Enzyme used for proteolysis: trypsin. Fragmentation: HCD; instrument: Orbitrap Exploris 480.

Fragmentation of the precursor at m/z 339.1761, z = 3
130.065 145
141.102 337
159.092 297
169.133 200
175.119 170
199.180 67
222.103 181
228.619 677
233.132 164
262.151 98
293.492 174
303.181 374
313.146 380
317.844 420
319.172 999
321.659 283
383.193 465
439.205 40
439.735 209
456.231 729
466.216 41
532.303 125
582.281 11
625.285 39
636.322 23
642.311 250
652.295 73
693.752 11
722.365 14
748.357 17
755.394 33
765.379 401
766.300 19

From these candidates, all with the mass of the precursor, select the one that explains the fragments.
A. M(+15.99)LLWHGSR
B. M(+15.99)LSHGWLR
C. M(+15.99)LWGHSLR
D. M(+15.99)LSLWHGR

Final answer: A, M(+15.99)LLWHGSR. The b and y ions that match come to 8 for A, 2 for B, 2 for C and 2 for D.

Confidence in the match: 99%
Annotated peaks:
ion	m/z
y(1)	175.119
y(2)	262.151
y(3)	319.172
y(4)	456.231
y(4)++	228.619
y(5)	642.311
y(5)++	321.659
y(6)	755.394
y(4)-NH3	439.205
y(5)-NH3	625.285
y(5)-NH3++	313.146
a(2)	233.132
p-CH4SO+++	317.844
imm(W)	159.092